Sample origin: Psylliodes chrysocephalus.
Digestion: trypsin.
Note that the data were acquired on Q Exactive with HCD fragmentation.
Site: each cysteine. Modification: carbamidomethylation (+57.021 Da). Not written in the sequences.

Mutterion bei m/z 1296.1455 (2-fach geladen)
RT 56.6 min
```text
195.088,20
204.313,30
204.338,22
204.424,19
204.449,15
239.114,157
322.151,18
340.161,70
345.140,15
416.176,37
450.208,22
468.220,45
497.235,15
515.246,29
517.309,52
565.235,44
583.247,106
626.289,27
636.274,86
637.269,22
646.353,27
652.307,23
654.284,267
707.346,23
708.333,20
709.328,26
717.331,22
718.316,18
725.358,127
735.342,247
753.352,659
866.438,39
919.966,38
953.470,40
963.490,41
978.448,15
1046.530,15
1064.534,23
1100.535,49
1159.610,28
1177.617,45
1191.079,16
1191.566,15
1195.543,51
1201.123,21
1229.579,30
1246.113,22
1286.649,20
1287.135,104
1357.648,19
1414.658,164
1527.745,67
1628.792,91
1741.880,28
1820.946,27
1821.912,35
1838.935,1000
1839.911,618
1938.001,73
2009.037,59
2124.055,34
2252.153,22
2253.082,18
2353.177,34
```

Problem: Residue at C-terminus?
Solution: Arginine [R].

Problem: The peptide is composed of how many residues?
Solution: Residues: 23.

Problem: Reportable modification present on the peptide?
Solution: No, none.

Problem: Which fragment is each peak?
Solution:
517.31	y_4
646.35	y_5 +E
866.44	y_7 +GY
953.47	y_8 +S
1100.54	y_9 +F
1229.58	y_10 +E
1357.65	y_11 +Q
1414.66	y_12 +G
1527.75	y_13 +L
1628.79	y_14 +T
1741.88	y_15 +L
1838.94	y_16 +P
919.97	y_16(2+)
1938.00	y_17 +V
2009.04	y_18 +A
2124.06	y_19 +D
2353.18	y_21 +TQ
239.11	b_2 +TH
340.16	b_3 +T
468.22	b_4 +Q
583.25	b_5 +D
654.28	b_6 +A
753.35	b_7 +V
963.49	b_9 +PL
1064.53	b_10 +T
1177.62	b_11 +L
1821.91	y_16-NH3
322.15	b_3-H2O
450.21	b_4-H2O
565.24	b_5-H2O
636.27	b_6-H2O
735.34	b_7-H2O
1046.53	b_10-H2O
1159.61	b_11-H2O
626.29	a_6
725.36	a_7
1287.14	parent-H2O(2+)
345.14	TQD internal
416.18	TQDA internal

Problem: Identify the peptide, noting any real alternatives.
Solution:
1. THTQDAVPLTLGQEFSGYETQIR (0.99)